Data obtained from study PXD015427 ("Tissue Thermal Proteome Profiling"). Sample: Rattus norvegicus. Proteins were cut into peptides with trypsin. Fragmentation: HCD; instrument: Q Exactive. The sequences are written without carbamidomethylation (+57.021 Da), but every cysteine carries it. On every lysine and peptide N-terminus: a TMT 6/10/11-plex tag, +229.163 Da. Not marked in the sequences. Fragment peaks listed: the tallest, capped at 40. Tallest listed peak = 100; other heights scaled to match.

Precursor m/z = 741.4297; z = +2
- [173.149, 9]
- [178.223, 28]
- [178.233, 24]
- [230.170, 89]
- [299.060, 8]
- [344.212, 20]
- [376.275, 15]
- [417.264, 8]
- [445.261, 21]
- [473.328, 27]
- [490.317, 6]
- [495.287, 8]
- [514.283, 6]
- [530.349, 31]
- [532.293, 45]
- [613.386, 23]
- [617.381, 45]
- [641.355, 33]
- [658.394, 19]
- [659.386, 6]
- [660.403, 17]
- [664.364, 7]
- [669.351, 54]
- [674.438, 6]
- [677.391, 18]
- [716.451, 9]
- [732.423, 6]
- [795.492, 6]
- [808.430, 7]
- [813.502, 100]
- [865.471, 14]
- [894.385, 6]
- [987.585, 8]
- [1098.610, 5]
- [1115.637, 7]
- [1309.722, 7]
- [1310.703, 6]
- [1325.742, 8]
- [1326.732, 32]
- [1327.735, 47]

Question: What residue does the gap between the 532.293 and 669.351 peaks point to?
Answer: The two peaks differ by 137.058; this matches histidine (H), residue mass 137.059.

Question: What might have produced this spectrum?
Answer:
- NTSHPVSGPK, probability 0.99

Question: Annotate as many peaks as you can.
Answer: y6 = 813.502 | tag ion = 230.170 | b4 = 669.351 | y4 = 617.381 | b3 = 532.293 | a4 = 641.355 | y3 = 530.349 | y2 = 473.328 | b2 = 445.261 | b1 = 344.212 | y1 = 376.275 | b6 = 865.471 | y5 = 716.451 | a2 = 417.264 | p-H2O^2 = 732.423 | y6-H2O = 795.492 | b3-H2O = 514.283

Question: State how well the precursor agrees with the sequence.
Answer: Calculated m/z 741.4275 implies an error of +3.0 ppm.